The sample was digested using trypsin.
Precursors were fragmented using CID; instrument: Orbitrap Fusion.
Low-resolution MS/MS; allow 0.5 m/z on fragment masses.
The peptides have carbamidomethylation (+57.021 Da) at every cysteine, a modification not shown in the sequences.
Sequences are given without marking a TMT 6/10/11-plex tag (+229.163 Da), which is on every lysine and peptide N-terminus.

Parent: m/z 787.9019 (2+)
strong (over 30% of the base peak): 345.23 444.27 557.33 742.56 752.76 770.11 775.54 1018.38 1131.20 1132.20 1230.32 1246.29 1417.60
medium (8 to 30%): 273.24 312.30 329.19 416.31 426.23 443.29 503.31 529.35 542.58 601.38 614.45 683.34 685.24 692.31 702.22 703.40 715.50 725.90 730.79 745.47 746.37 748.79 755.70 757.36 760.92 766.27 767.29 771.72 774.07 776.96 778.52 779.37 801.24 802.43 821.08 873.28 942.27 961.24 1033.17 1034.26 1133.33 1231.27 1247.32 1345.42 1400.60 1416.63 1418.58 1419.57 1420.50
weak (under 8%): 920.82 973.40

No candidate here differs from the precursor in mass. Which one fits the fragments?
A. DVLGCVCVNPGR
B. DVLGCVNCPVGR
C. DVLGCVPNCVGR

A fits best.

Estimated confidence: confident, 99%
Interpreted peaks: {"y3": 329.19, "b1": 345.23, "b2": 444.27, "b3": 557.33, "y6": 702.22, "y6 iso1": 703.40, "b5": 774.07, "p-H2O^2": 778.52, "y7": 801.24, "b6": 873.28, "y8": 961.24, "y9": 1018.38, "b7": 1033.17, "b7 iso1": 1034.26, "y10": 1131.20, "y10 iso1": 1132.20, "y11": 1230.32, "y11 iso1": 1231.27, "b9": 1246.29, "b9 iso1": 1247.32, "b11": 1400.60}